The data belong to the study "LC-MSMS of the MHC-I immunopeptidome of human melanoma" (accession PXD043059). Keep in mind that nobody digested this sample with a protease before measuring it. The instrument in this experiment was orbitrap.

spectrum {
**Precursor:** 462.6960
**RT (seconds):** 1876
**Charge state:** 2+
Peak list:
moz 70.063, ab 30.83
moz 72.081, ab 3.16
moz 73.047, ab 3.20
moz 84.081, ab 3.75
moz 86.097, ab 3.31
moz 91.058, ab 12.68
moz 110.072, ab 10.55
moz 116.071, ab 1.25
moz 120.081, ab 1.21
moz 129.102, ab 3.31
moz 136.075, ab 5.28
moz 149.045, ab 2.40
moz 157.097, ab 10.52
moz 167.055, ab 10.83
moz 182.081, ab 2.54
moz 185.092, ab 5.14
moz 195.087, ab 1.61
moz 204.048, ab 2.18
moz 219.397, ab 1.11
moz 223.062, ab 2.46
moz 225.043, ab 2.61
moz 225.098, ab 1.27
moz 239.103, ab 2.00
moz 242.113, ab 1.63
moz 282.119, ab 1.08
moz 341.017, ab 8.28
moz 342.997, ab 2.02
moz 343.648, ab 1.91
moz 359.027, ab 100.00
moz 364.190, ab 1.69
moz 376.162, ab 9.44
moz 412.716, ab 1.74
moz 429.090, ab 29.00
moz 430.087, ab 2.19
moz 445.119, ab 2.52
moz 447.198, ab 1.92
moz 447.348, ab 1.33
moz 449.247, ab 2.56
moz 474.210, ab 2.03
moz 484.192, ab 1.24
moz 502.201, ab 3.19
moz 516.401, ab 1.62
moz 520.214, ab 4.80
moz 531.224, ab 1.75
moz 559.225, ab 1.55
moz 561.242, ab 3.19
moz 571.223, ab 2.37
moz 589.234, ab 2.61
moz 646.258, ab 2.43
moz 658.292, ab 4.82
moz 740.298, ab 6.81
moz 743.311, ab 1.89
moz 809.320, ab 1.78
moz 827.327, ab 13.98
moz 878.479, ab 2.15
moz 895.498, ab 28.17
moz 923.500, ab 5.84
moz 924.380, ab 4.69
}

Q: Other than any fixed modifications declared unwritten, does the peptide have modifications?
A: No.

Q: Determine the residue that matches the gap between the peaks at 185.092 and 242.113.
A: The interval measures 57.021 and matches glycine (G), residue mass 57.021.

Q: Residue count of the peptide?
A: 9 residues.

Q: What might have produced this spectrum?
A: PSGYGSHGY
Confidence in the match: 0.99

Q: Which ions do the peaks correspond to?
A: 110.07 [immonium H], 136.08 [immonium Y], 157.10 [a2], 182.08 [y1], 185.09 [b2], 239.10 [y2], 242.11 [b3], 282.12 [internal-GSH], 343.65 [b7++], 376.16 [y3], 502.20 [y5-H2O], 520.21 [y5], 531.22 [b6-H2O], 740.30 [y7], 743.31 [b8], 809.32 [y8-H2O], 827.33 [y8], 924.38 [p]

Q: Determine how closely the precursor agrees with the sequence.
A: Against the calculated m/z of 462.6959, the error is +0.1 ppm.

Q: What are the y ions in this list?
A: y1, y2, y3, y5, y7 and y8.

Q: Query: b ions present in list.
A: b2, b3, b7 and b8.